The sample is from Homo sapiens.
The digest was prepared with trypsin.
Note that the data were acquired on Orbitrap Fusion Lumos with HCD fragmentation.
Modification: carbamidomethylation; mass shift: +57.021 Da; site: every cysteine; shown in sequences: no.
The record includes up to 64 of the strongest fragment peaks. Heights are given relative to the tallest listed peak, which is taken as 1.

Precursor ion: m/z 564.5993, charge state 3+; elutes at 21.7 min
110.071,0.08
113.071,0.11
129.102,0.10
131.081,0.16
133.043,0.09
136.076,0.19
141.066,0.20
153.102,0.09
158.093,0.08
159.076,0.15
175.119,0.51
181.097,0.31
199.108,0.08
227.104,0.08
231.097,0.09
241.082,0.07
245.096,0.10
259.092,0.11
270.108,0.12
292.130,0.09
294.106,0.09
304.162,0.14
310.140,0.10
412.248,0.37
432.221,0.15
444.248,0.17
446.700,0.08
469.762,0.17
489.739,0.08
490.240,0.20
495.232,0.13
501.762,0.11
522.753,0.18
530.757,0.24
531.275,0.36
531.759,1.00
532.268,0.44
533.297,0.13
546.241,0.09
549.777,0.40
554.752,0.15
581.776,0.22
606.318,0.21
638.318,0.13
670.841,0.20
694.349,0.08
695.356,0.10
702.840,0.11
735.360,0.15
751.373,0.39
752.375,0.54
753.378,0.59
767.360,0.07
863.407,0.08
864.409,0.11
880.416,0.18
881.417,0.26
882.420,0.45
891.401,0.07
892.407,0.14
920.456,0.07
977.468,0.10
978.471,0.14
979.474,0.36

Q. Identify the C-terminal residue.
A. Arginine, written R.

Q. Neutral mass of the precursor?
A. 1690.776 Da, obtained as 3 × (m/z − 1.00728).

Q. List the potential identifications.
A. GTEEICN(deam)GGM(ox)RPVVR, probability 98%

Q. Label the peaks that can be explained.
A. 175.119 is y1, 549.777 is y10-CH4SO^2+, 412.248 is y8-CH4SO^2+, 581.776 is y10^2+, 606.318 is y11-CH4SO^2+, 141.066 is b2-H2O, 670.841 is y12-CH4SO^2+, 444.248 is y8^2+, 469.762 is y9-CH4SO^2+, 131.081 is a2, 735.360 is y13-CH4SO^2+, 159.076 is b2, 638.318 is y11^2+, 270.108 is b3-H2O, 702.840 is y12^2+, 501.762 is y9^2+, 133.043 is imm(C(cam)), 158.093 is y1-NH3, 767.360 is y13^2+

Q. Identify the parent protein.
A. Dual E2 ubiquitin-conjugating enzyme/E3 ubiquitin-protein ligase BIRC6 (BIRC6, Q9NR09), residues 1231 to 1245.

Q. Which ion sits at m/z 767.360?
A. m/z 767.360 is y13^2+: the last 13 residues (EEICNGGMRPVVR), charge 2+.